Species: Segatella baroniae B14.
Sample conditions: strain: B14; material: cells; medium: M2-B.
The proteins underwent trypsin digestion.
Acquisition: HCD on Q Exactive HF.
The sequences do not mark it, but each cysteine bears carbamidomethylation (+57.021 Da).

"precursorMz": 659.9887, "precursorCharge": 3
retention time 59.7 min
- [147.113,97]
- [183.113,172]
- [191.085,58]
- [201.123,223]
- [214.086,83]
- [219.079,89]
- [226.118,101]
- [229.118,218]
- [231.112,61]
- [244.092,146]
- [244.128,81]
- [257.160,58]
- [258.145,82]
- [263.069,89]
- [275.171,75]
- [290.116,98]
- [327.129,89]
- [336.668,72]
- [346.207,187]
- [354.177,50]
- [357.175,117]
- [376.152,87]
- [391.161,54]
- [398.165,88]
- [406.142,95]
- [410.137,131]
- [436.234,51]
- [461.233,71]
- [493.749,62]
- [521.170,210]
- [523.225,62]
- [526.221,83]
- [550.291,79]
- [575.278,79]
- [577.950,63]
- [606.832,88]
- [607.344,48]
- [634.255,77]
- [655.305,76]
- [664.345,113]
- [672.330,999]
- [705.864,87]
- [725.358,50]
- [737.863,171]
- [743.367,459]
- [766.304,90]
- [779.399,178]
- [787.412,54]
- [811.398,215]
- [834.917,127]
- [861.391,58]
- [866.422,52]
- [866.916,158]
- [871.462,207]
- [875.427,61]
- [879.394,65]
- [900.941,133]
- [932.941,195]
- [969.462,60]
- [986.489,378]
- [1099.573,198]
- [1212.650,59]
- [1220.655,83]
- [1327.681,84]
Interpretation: LDQFM[+15.9949]DLIDKAPNDAQK, 0.99
Calculated mass: 1976.9513 Da
Explained intensity: 81%
Bonds covered: 16 of 16
Source protein: OmpA family protein (PBR_0350, D8DY01)
Location: 270-286
Observed mass: 1976.944 Da
What each peak is:
m/z 147.113: y1
m/z 201.123: a2
m/z 229.118: b2
m/z 244.092: DQ internal
m/z 244.128: DK internal
m/z 257.160: y2-H2O
m/z 258.145: y2-NH3
m/z 263.069: M[+15.9949]D internal
m/z 275.171: y2
m/z 327.129: PND internal
m/z 336.668: y6(2+)
m/z 346.207: y3
m/z 357.175: b3
m/z 376.152: M[+15.9949]DL internal
m/z 391.161: DQF internal
m/z 398.165: APND internal
m/z 410.137: FM[+15.9949]D internal
m/z 436.234: y8(2+)
m/z 461.233: y4
m/z 493.749: y9(2+)
m/z 523.225: FM[+15.9949]DL internal
m/z 550.291: y10(2+)
m/z 575.278: y5
m/z 606.832: y11(2+)
m/z 634.255: b5-NH3
m/z 655.305: y6-NH3
m/z 664.345: y12(2+)
m/z 672.330: y6
m/z 705.864: y13-CH4SO(2+)
m/z 725.358: y7-H2O
m/z 737.863: y13(2+)
m/z 743.367: y7
m/z 766.304: b6
m/z 779.399: y14-CH4SO(2+)
m/z 811.398: y14(2+)
m/z 866.422: y15-H2O(2+)
m/z 866.916: y15-NH3(2+)
m/z 871.462: y8
m/z 875.427: y15(2+)
m/z 879.394: b7
m/z 900.941: y16-CH4SO(2+)
m/z 932.941: y16(2+)
m/z 969.462: y9-NH3
m/z 986.489: y9
m/z 1099.573: y10
m/z 1212.650: y11
m/z 1327.681: y12